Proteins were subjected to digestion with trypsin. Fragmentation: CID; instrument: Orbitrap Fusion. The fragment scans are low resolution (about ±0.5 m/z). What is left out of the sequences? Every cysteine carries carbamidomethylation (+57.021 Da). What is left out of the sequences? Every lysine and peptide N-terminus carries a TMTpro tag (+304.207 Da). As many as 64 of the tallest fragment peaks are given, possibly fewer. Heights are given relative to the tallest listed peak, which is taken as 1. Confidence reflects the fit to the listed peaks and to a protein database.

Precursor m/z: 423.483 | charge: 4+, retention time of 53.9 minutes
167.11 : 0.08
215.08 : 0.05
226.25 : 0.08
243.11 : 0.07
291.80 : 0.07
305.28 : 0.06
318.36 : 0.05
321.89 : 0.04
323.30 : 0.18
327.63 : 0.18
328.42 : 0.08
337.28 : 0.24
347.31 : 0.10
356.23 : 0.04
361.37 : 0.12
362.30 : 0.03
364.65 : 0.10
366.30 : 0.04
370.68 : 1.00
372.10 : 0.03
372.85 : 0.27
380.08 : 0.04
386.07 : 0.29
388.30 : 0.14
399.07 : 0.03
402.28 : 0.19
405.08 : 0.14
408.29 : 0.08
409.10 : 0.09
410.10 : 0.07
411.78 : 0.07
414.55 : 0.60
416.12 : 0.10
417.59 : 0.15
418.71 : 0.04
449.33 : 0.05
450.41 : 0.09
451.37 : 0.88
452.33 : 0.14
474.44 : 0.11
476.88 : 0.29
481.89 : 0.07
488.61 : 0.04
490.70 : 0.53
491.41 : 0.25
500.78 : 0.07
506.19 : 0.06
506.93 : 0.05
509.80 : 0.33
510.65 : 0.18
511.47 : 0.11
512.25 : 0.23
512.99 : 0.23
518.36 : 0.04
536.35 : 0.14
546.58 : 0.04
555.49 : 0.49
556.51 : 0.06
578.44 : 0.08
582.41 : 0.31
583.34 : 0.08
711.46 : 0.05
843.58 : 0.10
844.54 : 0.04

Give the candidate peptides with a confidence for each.
  GSSHAVHEMK - very high

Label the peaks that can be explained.
337.28 b4(2+)
370.68 b8(3+)
372.85 b5(2+)
386.07 y7(3+)
414.55 b9(3+)
449.33 b2
451.37 y1
452.33 y1+i
474.44 y5(2+)
490.70 b7(2+)
509.80 y6(2+)
518.36 b3-H2O
536.35 b3
555.49 b8(2+)
578.44 y7(2+)
582.41 y2
583.34 y2+i
711.46 y3
843.58 b6
844.54 b6+i

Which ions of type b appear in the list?
b2, b3, b4, b5, b6, b7, b8 and b9.

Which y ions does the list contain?
y1, y2, y3, y5, y6 and y7.

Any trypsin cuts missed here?
No site was missed.